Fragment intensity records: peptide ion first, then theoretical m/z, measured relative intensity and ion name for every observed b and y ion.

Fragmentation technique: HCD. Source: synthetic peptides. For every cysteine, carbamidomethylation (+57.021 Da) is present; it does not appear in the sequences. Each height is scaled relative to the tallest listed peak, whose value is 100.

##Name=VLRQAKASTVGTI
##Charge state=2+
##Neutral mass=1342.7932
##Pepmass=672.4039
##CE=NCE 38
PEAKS
132.102,41.0 (y1)
213.160,26.0 (b2)
233.150,48.0 (y2)
290.171,12.0 (y3)
348.729,17.0 (b6(2+))
369.261,40.0 (b3)
384.248,47.0 (b7(2+))
427.764,28.0 (b8(2+))
478.288,23.0 (b9(2+))
497.319,34.0 (b4)
527.822,12.0 (b10(2+))
556.333,12.0 (b11(2+))
568.357,85.0 (b5)
606.857,9.0 (b12(2+))
696.452,100.0 (b6)
767.489,53.0 (b7)
854.521,39.0 (b8)
955.568,42.0 (b9)
1054.637,31.0 (b10)
1111.658,34.0 (b11)
$$$$

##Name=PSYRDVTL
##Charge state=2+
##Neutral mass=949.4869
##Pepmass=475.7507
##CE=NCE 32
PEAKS
132.102,22.0 (y1)
185.092,8.0 (b2)
233.150,19.0 (y2)
310.145,52.0 (b5(2+))
359.680,15.0 (b6(2+))
410.203,10.0 (b7(2+))
504.257,3.0 (b4)
603.346,5.0 (y5)
619.283,33.0 (b5)
718.352,28.0 (b6)
766.409,31.0 (y6)
819.400,16.0 (b7)
853.441,100.0 (y7)
$$$$

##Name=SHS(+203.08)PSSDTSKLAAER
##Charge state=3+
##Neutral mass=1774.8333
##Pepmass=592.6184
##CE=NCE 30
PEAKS
175.119,9.0 (y1)
225.098,100.0 (b2)
344.211,3.0 (y6(2+))
375.199,6.0 (y3)
438.251,6.0 (y8(2+))
446.236,13.0 (y4)
539.280,2.0 (y10(2+))
559.320,15.0 (y5)
582.796,7.0 (y11(2+))
631.323,57.0 (y12(2+))
776.378,4.0 (y13(2+))
875.495,11.0 (y8)
990.521,3.0 (y9)
1077.553,7.0 (y10)
1164.585,3.0 (y11)
1261.638,65.0 (y12)
$$$$

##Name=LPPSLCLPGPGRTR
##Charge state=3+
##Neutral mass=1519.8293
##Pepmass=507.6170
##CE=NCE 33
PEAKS
175.119,2.0 (y1)
211.144,5.0 (b2)
370.712,3.0 (y7(2+))
507.269,5.0 (y9(2+))
563.811,5.0 (y10(2+))
607.327,13.0 (y11(2+))
655.854,100.0 (y12(2+))
704.380,8.0 (y13(2+))
740.416,4.0 (y7)
$$$$

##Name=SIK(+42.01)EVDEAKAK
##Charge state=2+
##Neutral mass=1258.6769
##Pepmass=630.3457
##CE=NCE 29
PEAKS
147.113,5.0 (y1)
201.123,14.0 (b2)
218.150,13.0 (y2)
346.245,5.0 (y3)
371.229,27.0 (b3)
417.282,6.0 (y4)
500.271,9.0 (b4)
521.774,1.0 (b9(2+))
530.288,100.0 (y9(2+))
546.325,10.0 (y5)
586.830,8.0 (y10(2+))
599.340,2.0 (b5)
661.352,19.0 (y6)
760.420,30.0 (y7)
843.409,1.0 (b7)
889.463,49.0 (y8)
914.447,2.0 (b8)
1059.568,46.0 (y9)
1113.579,3.0 (b10)
$$$$

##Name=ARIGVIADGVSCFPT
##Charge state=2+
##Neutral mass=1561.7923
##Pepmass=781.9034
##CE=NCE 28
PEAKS
217.118,100.0 (y2)
364.187,13.0 (y3)
427.248,3.0 (b9(2+))
476.782,7.0 (b10(2+))
497.319,4.0 (b5)
520.298,3.0 (b11(2+))
600.314,2.0 (b12(2+))
610.404,6.0 (b6)
611.249,1.0 (y5)
673.848,2.0 (b13(2+))
681.441,4.0 (b7)
796.468,9.0 (b8)
853.489,6.0 (b9)
952.557,11.0 (b10)
1039.589,5.0 (b11)
1199.620,12.0 (b12)
1346.688,38.0 (b13)
$$$$